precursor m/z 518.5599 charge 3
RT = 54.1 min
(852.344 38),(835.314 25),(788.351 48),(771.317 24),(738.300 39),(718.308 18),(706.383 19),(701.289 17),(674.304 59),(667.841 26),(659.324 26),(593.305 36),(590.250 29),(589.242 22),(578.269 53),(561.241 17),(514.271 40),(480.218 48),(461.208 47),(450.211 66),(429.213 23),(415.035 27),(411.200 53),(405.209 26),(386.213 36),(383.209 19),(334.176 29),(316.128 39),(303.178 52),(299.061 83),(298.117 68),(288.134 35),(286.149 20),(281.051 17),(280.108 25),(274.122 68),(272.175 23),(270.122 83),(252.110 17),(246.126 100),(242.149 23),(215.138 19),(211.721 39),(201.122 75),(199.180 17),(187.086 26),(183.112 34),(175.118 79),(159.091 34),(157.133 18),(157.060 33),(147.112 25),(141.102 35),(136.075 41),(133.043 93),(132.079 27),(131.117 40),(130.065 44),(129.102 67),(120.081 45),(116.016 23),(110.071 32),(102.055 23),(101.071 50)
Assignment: EWLC[+57.0215]LNC[+57.0215]QM[+15.9949]QR, 99%
Modifications: carbamidomethylation on C4, carbamidomethylation on C7 and oxidation on M9
Share of listed intensity explained: 41%
Cleavages seen: 9 of 10
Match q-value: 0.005
Precursor neutral mass: 1552.658 Da
Residues the ladder does not order: E1-W2
Identified fragments: y1 (175.12), y2 (303.18), y3 (450.21), y4 (578.27), y5 (738.30), y6 (852.34), b2 (316.13), b3 (429.21), b4 (589.24), y2-NH3 (286.15), y3-CH4SO (386.21), y4-CH4SO (514.27), y4-NH3 (561.24), y5-CH4SO (674.30), y6-CH4SO (788.35), y6-NH3 (835.31), b2-H2O (298.12), b3-H2O (411.20), a1 (102.06), a2 (288.13), Q immonium (101.07), C(cam) immonium (133.04), W immonium (159.09)

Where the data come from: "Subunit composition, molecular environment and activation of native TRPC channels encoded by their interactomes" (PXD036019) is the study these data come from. Species in the dataset: Mus musculus and Rattus norvegicus. Experimental condition: material: brain plasma membrane-enriched fraction; genotype: TRPC1 knockout; treatment: affinity purification with anti-TRPC1 antibodies (1A+1B); extract: solubilised in ComplexioLyte CL-91. The protease here was trypsin.